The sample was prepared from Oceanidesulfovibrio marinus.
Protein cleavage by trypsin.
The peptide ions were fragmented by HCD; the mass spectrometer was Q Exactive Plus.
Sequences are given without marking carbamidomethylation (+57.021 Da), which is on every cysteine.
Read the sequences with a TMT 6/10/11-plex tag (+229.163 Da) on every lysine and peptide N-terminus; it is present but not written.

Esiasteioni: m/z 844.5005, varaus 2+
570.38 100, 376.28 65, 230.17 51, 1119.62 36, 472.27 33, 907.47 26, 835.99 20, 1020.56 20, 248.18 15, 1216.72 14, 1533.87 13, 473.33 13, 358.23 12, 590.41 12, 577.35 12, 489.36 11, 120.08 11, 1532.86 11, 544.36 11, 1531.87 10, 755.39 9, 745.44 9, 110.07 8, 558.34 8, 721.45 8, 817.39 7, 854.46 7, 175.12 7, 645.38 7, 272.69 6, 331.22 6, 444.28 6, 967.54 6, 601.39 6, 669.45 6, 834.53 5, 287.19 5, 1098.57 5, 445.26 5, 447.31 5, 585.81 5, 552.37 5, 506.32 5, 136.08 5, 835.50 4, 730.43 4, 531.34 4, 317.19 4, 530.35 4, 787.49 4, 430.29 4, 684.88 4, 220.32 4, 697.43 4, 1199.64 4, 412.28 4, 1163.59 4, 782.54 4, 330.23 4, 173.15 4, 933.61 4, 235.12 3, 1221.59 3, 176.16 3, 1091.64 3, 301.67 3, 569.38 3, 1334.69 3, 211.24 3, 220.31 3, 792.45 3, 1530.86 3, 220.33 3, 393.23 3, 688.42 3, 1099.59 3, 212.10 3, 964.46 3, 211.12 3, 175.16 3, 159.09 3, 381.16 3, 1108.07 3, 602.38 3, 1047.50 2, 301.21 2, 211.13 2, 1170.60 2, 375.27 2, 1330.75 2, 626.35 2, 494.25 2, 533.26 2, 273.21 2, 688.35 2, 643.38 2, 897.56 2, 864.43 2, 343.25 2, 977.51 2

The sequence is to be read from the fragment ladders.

The precursor ion at m/z 844.5005 carries charge 2+, so its neutral mass is 1686.986 Da.

y series, C-terminal end first, starting from the mass of water plus a proton (19.018):
y1 376.28: +357.26 = K(+229.16)
y2 489.36: +113.08 = L/I
y3 590.41: +101.05 = T
y4 721.45: +131.04 = M
y5 834.53: +113.08 = L/I
y6 933.61: +99.08 = V
y 1216.72: +283.11 = an unread stretch
y 1330.75: +114.03 = N
Intact peptide (MH+) less the final y ion: 357.24 = an unread stretch

The b ions, taken from the N-terminus, build up from a proton (1.007):
b1 287.19: +286.18 = G with the terminal +229.16
b2 358.23: +71.04 = A
b3 472.27: +114.04 = N
b5 626.35: +154.08 = possibly G + P (order not shown)
b6 755.39: +129.04 = E
b7 854.46: +99.07 = V
b8 967.54: +113.08 = L/I
b10 1199.64: +232.10 = possibly M + T (order not shown)
Gap between the last b ion and the whole peptide (MH+, less water): 470.34 = possibly K(+229.16) + L/I (order not shown)

Result: GAN[154.08 Da]EVLMTLK, incomplete where a mass is shown. L = Leu or Ile.

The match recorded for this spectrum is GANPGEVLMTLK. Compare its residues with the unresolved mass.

154.08 Da is PG, whose residues add up to 154.074.
The peptide's calculated mass is 1686.974 Da.

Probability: 90%
Fragment annotation: 230.17 = cleaved tag, 287.19 = b1, 330.23 = a2, 358.23 = b2, 376.28 = y1, 444.28 = a3, 472.27 = b3, 489.36 = y2, 590.41 = y3, 626.35 = b5, 721.45 = y4, 755.39 = b6, 834.53 = y5, 835.50 = prec-18^2, 835.99 = prec-17^2, 854.46 = b7, 933.61 = y6, 967.54 = b8, 1199.64 = b10, 1216.72 = y9, 1330.75 = y10